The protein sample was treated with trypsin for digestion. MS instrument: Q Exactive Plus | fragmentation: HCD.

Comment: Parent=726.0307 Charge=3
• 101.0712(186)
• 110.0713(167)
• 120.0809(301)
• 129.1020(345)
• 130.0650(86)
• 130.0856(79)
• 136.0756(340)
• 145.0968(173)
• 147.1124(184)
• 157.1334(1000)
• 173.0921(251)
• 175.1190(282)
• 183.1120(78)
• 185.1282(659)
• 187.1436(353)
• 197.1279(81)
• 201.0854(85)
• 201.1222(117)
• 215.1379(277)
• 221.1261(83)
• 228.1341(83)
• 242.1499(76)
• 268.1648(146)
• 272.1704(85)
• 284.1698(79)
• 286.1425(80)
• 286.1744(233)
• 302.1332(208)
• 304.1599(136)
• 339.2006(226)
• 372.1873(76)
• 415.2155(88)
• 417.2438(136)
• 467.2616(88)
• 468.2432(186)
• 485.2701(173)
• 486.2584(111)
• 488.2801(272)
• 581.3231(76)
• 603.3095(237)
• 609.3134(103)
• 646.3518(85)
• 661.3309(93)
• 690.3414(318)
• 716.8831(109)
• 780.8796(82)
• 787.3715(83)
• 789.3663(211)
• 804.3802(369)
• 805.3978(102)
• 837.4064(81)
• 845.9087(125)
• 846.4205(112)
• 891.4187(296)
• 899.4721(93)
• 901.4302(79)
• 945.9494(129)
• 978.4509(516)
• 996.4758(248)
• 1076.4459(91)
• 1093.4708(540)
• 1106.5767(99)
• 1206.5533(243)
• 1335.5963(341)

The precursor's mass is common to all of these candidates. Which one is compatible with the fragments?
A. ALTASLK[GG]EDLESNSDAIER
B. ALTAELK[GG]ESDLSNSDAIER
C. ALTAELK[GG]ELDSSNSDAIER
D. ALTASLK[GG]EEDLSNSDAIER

C.

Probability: 99%
Ions assigned: 145.0968 int TA-CO | 157.1334 a2 | 173.0921 int TA | 175.1190 y1 | 185.1282 b2 | 187.1436 int LT-CO | 197.1279 int LT-H2O | 201.0854 int AE | 215.1379 int LT | 268.1648 b3-H2O | 286.1744 b3 | 302.1332 int TAE | 304.1599 y2 | 339.2006 b4-H2O | 372.1873 int K[GG]E | 415.2155 int LTAE | 417.2438 y3 | 467.2616 int ELK[GG]-H2O | 468.2432 b5-H2O | 485.2701 int ELK[GG] | 486.2584 b5 | 488.2801 y4 | 581.3231 b6-H2O | 603.3095 y5 | 690.3414 y6 | 789.3663 y13++ | 804.3802 y7 | 837.4064 y14-NH3++ | 845.9087 y14++ | 891.4187 y8 | 901.4302 y15-H2O++ | 945.9494 y16++ | 978.4509 y9 | 996.4758 y17++ | 1076.4459 y10-NH3 | 1093.4708 y10 | 1206.5533 y11 | 1335.5963 y12